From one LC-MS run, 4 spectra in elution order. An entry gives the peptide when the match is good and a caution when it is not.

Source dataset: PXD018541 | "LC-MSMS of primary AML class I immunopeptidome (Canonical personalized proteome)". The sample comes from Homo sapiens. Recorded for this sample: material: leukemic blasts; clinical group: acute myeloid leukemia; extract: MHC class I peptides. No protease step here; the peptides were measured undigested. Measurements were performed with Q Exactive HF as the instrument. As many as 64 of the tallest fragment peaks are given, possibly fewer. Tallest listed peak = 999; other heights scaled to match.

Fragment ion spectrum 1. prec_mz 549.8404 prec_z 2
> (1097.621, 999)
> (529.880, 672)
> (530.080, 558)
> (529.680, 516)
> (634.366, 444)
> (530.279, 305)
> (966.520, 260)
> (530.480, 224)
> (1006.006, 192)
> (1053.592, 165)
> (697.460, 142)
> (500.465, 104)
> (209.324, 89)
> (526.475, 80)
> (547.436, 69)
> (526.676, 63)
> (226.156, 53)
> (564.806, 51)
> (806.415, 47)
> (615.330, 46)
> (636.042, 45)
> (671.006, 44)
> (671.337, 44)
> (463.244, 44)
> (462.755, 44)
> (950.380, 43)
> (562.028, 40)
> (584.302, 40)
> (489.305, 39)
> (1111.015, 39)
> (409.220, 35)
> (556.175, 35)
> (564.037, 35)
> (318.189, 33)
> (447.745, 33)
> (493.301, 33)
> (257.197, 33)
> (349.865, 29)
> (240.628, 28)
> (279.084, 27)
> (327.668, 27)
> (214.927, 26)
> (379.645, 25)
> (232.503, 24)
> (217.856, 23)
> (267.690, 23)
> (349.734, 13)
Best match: unknown

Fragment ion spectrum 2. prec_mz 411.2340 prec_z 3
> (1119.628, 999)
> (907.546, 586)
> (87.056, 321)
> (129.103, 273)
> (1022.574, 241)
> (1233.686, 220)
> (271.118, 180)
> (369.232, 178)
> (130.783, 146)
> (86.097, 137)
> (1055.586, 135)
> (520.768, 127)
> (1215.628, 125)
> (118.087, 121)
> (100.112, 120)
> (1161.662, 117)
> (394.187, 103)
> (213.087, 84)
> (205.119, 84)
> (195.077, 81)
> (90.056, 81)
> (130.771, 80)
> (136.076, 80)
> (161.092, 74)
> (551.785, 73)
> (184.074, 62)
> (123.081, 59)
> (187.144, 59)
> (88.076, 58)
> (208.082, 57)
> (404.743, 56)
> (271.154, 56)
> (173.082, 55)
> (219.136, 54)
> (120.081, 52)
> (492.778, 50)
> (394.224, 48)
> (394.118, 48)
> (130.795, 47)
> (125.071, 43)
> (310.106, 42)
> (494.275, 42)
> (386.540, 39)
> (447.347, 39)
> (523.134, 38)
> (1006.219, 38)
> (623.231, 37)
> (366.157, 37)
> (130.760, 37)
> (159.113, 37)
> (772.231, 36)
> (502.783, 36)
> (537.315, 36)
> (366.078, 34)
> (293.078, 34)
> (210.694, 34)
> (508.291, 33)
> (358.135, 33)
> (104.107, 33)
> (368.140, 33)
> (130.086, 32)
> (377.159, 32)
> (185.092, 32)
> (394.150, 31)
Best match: no peptide assigned

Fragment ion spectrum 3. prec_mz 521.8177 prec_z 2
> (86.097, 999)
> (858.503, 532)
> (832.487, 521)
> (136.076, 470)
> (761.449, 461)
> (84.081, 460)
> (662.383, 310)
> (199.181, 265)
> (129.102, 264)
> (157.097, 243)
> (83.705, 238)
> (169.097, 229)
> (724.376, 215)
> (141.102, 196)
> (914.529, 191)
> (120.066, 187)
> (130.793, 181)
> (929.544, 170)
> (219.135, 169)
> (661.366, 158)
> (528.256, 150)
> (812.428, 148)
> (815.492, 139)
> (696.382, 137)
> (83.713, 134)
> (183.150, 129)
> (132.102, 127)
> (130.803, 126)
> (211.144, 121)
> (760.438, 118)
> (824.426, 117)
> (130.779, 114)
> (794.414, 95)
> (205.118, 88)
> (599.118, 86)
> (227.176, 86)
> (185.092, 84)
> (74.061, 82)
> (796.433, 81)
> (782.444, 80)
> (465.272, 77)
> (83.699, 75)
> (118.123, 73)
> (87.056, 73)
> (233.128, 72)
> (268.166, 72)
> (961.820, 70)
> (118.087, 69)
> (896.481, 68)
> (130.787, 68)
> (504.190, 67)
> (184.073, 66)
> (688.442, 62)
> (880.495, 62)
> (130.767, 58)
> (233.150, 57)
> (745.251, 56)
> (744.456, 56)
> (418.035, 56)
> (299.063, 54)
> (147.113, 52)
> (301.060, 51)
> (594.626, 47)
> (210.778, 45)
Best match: IPAVARTTTL
Estimated confidence: 95%
Next best: none
Explained intensity: 31%
Backbone bonds with an ion: 6 of 9
Protein's organism: Homo sapiens
Fragment ions:
> (86.097, 999) [imm(L/I)]
> (858.503, 532) [unknown]
> (832.487, 521) [y(8)]
> (136.076, 470) [unknown]
> (761.449, 461) [y(7)]
> (84.081, 460) [unknown]
> (662.383, 310) [y(6)]
> (199.181, 265) [unknown]
> (129.102, 264) [unknown]
> (157.097, 243) [unknown]
> (83.705, 238) [unknown]
> (169.097, 229) [unknown]
> (724.376, 215) [unknown]
> (141.102, 196) [unknown]
> (914.529, 191) [unknown]
> (120.066, 187) [unknown]
> (130.793, 181) [unknown]
> (929.544, 170) [y(9)]
> (219.135, 169) [unknown]
> (661.366, 158) [unknown]
> (528.256, 150) [unknown]
> (812.428, 148) [unknown]
> (815.492, 139) [unknown]
> (696.382, 137) [unknown]
> (83.713, 134) [unknown]
> (183.150, 129) [a(2)]
> (132.102, 127) [y(1)]
> (130.803, 126) [unknown]
> (211.144, 121) [b(2)]
> (760.438, 118) [unknown]
> (824.426, 117) [unknown]
> (130.779, 114) [unknown]
> (794.414, 95) [unknown]
> (205.118, 88) [unknown]
> (599.118, 86) [unknown]
> (227.176, 86) [unknown]
> (185.092, 84) [unknown]
> (74.061, 82) [imm(T)]
> (796.433, 81) [unknown]
> (782.444, 80) [unknown]
> (465.272, 77) [y(9)++]
> (83.699, 75) [unknown]
> (118.123, 73) [unknown]
> (87.056, 73) [unknown]
> (233.128, 72) [unknown]
> (268.166, 72) [internal PAV]
> (961.820, 70) [unknown]
> (118.087, 69) [unknown]
> (896.481, 68) [unknown]
> (130.787, 68) [unknown]
> (504.190, 67) [unknown]
> (184.073, 66) [unknown]
> (688.442, 62) [unknown]
> (880.495, 62) [unknown]
> (130.767, 58) [unknown]
> (233.150, 57) [y(2)]
> (745.251, 56) [unknown]
> (744.456, 56) [unknown]
> (418.035, 56) [unknown]
> (299.063, 54) [unknown]
> (147.113, 52) [unknown]
> (301.060, 51) [unknown]
> (594.626, 47) [unknown]
> (210.778, 45) [unknown]

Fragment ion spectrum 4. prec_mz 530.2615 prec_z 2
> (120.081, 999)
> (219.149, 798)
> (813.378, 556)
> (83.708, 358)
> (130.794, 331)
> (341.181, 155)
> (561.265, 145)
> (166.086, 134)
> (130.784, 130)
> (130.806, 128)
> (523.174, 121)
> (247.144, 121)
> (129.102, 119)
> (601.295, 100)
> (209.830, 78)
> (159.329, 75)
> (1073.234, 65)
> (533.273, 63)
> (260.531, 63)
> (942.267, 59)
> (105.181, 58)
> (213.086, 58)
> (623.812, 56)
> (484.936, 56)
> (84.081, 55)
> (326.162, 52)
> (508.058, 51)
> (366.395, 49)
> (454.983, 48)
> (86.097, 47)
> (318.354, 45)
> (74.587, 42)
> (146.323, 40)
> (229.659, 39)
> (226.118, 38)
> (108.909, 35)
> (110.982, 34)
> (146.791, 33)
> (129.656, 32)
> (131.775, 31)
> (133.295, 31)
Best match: none found